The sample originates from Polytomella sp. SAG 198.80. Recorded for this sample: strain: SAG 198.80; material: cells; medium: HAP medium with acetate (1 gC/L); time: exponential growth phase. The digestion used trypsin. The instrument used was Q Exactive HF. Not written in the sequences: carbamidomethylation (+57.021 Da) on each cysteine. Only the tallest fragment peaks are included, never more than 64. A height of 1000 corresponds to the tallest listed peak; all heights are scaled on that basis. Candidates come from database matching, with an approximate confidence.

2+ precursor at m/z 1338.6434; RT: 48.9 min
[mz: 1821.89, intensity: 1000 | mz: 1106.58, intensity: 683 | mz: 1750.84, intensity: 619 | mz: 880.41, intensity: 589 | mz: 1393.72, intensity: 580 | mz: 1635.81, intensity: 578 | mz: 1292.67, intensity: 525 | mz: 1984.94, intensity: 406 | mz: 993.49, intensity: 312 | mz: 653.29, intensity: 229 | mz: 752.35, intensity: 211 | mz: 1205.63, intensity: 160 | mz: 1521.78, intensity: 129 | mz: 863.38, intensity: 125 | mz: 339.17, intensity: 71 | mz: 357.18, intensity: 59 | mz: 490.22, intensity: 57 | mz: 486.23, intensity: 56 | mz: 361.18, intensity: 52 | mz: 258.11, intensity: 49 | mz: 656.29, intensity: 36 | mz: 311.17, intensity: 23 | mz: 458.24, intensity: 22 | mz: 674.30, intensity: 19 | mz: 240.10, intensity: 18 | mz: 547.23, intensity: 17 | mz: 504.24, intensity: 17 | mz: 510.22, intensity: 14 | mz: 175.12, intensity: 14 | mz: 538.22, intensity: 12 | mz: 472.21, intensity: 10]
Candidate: EQVFSTYADNQTSVLIQVYEGER, high
Mods: none
Precursor error: +0.3 ppm
Measured neutral mass: 2675.272 Da
Residues the ladder does not order: E1-Q2, S5-T6, G21-E22
Interpreted peaks:
[mz: 1821.89, intensity: 1000, assignment: y16 | mz: 1106.58, intensity: 683, assignment: y9 | mz: 1750.84, intensity: 619, assignment: y15 | mz: 880.41, intensity: 589, assignment: y7 | mz: 1393.72, intensity: 580, assignment: y12 | mz: 1635.81, intensity: 578, assignment: y14 | mz: 1292.67, intensity: 525, assignment: y11 | mz: 1984.94, intensity: 406, assignment: y17 | mz: 993.49, intensity: 312, assignment: y8 | mz: 653.29, intensity: 229, assignment: y5 | mz: 752.35, intensity: 211, assignment: y6 | mz: 1205.63, intensity: 160, assignment: y10 | mz: 1521.78, intensity: 129, assignment: y13 | mz: 863.38, intensity: 125, assignment: y7-NH3 | mz: 339.17, intensity: 71, assignment: b3-H2O | mz: 357.18, intensity: 59, assignment: b3 | mz: 490.22, intensity: 57, assignment: y4 | mz: 486.23, intensity: 56, assignment: b4-H2O | mz: 361.18, intensity: 52, assignment: y3 | mz: 258.11, intensity: 49, assignment: b2 | mz: 656.29, intensity: 36, assignment: ? | mz: 311.17, intensity: 23, assignment: ? | mz: 458.24, intensity: 22, assignment: ? | mz: 674.30, intensity: 19, assignment: b6-H2O | mz: 240.10, intensity: 18, assignment: b2-H2O | mz: 547.23, intensity: 17, assignment: ? | mz: 504.24, intensity: 17, assignment: b4 | mz: 510.22, intensity: 14, assignment: ? | mz: 175.12, intensity: 14, assignment: y1 | mz: 538.22, intensity: 12, assignment: ? | mz: 472.21, intensity: 10, assignment: y4-H2O]